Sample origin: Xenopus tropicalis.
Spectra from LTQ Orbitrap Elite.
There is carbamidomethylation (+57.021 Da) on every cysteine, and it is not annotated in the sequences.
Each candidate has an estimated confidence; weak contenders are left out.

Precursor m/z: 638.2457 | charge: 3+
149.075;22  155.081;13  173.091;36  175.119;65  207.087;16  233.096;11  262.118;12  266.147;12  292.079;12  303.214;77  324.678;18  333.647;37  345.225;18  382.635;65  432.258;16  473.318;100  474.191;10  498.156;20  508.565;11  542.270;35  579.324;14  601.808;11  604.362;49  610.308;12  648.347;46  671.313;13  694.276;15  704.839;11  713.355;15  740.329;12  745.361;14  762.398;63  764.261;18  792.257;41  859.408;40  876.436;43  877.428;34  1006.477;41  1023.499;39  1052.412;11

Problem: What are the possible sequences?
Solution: MCHS[+79.9663]PVFNNS[+79.9663]FEKR
Confidence: very high, 99%

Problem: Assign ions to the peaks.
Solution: 175.119 = y1+; 262.118 = int. FN; 292.079 = b2+; 303.214 = y2+; 324.678 = y5-H3PO4++; 432.258 = y3+; 498.156 = b4-H3PO4+; 579.324 = y4+; 648.347 = y5-H3PO4+; 694.276 = b6-H3PO4+; 764.261 = a6+; 792.257 = b6+; 876.436 = y7-H3PO4+; 877.428 = y7-H3PO4+ 13C; 1023.499 = y8-H3PO4+